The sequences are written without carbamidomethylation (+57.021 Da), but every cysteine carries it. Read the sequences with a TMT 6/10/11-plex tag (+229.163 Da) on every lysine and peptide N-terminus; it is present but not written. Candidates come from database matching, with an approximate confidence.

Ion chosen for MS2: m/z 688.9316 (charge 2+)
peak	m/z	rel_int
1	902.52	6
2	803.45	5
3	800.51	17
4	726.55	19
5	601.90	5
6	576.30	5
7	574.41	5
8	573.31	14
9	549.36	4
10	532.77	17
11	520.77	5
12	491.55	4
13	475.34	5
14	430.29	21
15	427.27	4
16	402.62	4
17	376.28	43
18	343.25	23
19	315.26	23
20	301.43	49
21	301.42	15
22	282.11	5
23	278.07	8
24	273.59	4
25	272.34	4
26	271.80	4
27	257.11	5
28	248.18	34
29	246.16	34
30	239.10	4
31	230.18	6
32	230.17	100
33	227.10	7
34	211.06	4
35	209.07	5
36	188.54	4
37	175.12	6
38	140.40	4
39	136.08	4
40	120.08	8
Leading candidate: ISFPEVVK (very strong)
Chemical formula: C60[13C]8H111N11[15N]2O16
Calculated mass: 1375.8481 Da
Precursor error: +0.4 ppm
Share of listed intensity explained: 48%
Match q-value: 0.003
Protein's organism: Mus musculus
Precursor neutral mass: 1375.849 Da
Order taken from the database: P4-E5
Peak labels: {"120.08": "immonium F", "230.17": "whole tag", "315.26": "a1", "343.25": "b1", "376.28": "y1", "430.29": "b2", "475.34": "y2", "549.36": "a3", "574.41": "y3", "800.51": "y5", "803.45": "b5", "902.52": "b6"}

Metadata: Sample source (organism): Mus musculus. Experimental condition: run type: fraction series; material: hippocampus; time: 12 months of age; extract: RIPA-insoluble fraction (8 M urea, 2% SDS); tmt mix: wild type and N40K transgenic; fraction: 25. Protein cleavage by trypsin. How were the spectra acquired? On Q Exactive HF, using HCD.